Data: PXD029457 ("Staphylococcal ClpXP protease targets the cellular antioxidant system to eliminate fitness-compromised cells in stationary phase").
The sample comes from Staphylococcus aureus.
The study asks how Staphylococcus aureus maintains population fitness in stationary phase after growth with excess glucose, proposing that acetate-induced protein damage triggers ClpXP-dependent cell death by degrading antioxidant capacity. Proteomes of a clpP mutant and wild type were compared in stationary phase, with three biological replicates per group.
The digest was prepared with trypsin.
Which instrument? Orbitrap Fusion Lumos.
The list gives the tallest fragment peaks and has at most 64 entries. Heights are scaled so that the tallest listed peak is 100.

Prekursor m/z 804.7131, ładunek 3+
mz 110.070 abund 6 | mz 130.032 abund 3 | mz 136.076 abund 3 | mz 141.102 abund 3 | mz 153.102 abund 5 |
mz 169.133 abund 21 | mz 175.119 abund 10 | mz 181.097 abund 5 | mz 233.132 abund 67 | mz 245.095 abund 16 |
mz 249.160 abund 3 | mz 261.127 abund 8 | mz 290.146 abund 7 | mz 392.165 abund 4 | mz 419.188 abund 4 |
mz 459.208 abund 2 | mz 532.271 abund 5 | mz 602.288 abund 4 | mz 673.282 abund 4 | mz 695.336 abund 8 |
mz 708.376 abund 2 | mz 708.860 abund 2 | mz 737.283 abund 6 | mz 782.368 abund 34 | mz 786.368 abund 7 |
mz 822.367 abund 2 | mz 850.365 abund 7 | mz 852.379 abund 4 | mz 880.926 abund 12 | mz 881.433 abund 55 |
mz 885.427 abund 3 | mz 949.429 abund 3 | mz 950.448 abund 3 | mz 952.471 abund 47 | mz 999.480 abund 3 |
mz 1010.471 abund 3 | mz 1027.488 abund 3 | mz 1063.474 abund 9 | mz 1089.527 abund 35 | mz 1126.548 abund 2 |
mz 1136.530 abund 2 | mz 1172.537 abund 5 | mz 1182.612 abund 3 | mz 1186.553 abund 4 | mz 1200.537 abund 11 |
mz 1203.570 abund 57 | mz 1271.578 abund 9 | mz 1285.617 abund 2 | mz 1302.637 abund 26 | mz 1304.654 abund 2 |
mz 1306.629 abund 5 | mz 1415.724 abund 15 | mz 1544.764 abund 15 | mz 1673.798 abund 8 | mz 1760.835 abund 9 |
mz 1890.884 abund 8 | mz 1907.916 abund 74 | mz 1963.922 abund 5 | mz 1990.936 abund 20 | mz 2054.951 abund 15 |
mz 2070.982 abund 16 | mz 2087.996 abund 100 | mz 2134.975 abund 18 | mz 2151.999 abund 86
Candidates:
#1 M[Oxidation]LPM[Oxidation]FSEELVNHAVSYLEDR 0.99
Modifications: oxidation on M1 and oxidation on M4
Calculated monoisotopic mass: 2411.1137 Da
Intensity explained: 84%
Bond coverage: 18 of 19
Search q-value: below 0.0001
Annotated peaks:
mz 110.070 abund 6 "imm(H)" | mz 130.032 abund 3 "?" | mz 136.076 abund 3 "imm(Y)" | mz 141.102 abund 3 "?" | mz 153.102 abund 5 "?" |
mz 169.133 abund 21 "?" | mz 175.119 abund 10 "y1" | mz 181.097 abund 5 "?" | mz 233.132 abund 67 "a2" | mz 245.095 abund 16 "internal PM[Oxidation]" |
mz 249.160 abund 3 "?" | mz 261.127 abund 8 "b2" | mz 290.146 abund 7 "y2" | mz 392.165 abund 4 "internal PM[Oxidation]F" | mz 419.188 abund 4 "y3" |
mz 459.208 abund 2 "internal SEEL" | mz 532.271 abund 5 "y4" | mz 602.288 abund 4 "y10 2+" | mz 673.282 abund 4 "?" | mz 695.336 abund 8 "y5" |
mz 708.376 abund 2 "y12 2+" | mz 708.860 abund 2 "?" | mz 737.283 abund 6 "internal PM[Oxidation]FSEE" | mz 782.368 abund 34 "y6" | mz 786.368 abund 7 "?" |
mz 822.367 abund 2 "?" | mz 850.365 abund 7 "?" | mz 852.379 abund 4 "?" | mz 880.926 abund 12 "y15 2+" | mz 881.433 abund 55 "y7" |
mz 885.427 abund 3 "?" | mz 949.429 abund 3 "?" | mz 950.448 abund 3 "?" | mz 952.471 abund 47 "y8" | mz 999.480 abund 3 "?" |
mz 1010.471 abund 3 "?" | mz 1027.488 abund 3 "?" | mz 1063.474 abund 9 "?" | mz 1089.527 abund 35 "y9" | mz 1126.548 abund 2 "?" |
mz 1136.530 abund 2 "?" | mz 1172.537 abund 5 "?" | mz 1182.612 abund 3 "?" | mz 1186.553 abund 4 "y10-NH3" | mz 1200.537 abund 11 "?" |
mz 1203.570 abund 57 "y10" | mz 1271.578 abund 9 "?" | mz 1285.617 abund 2 "y11-NH3" | mz 1302.637 abund 26 "y11" | mz 1304.654 abund 2 "?" |
mz 1306.629 abund 5 "?" | mz 1415.724 abund 15 "y12" | mz 1544.764 abund 15 "y13" | mz 1673.798 abund 8 "y14" | mz 1760.835 abund 9 "y15" |
mz 1890.884 abund 8 "y16-NH3" | mz 1907.916 abund 74 "y16" | mz 1963.922 abund 5 "?" | mz 1990.936 abund 20 "y17-CH4SO" | mz 2054.951 abund 15 "y17" |
mz 2070.982 abund 16 "?" | mz 2087.996 abund 100 "y18-CH4SO" | mz 2134.975 abund 18 "y18-NH3" | mz 2151.999 abund 86 "y18"